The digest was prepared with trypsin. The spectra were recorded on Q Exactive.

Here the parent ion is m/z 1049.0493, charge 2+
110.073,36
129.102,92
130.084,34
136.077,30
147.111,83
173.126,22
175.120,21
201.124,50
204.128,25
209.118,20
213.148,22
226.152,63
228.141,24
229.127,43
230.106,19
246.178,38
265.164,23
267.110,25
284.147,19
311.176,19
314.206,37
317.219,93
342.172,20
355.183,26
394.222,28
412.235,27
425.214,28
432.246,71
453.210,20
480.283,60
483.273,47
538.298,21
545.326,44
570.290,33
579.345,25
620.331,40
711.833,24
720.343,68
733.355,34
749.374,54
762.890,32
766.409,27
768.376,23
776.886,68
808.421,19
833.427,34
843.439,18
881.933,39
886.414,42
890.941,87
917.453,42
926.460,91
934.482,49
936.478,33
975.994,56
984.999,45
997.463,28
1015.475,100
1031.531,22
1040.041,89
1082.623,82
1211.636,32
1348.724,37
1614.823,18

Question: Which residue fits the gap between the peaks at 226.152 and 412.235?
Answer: Observed difference: 186.083. Matching residue: tryptophan (W). Residue mass: 186.079.

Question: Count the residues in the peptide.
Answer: The peptide has 18 residues.

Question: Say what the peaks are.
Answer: immonium H at 110.073; y1-H2O at 129.102; y1-NH3 at 130.084; y1 at 147.111; b2 at 226.152; y2 at 246.178; internal HE at 267.110; y3 at 317.219; b3-H2O at 394.222; b3 at 412.235; internal PVNN at 425.214; y4 at 432.246; b4 at 483.273; internal PVNNL at 538.298; y5 at 545.326; b5 at 620.331; b12-NH3++ at 711.833; b12++ at 720.343; b6 at 749.374; b13-NH3++ at 768.376; b13++ at 776.886; b14++ at 833.427; y15++ at 843.439; b15-H2O++ at 881.933; b15++ at 890.941; b16-H2O++ at 917.453; b16++ at 926.460; y16++ at 936.478; b17++ at 975.994; y17++ at 984.999; b8-H2O at 997.463; b8 at 1015.475; p-H2O++ at 1040.041; y10 at 1082.623; y12 at 1348.724; y14 at 1614.823

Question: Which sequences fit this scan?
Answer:
1. KPWAHEHEPVNNLLDAVK 0.99

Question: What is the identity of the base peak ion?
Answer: m/z 1015.475 is b8: the first 8 residues (KPWAHEHE), charge 1+.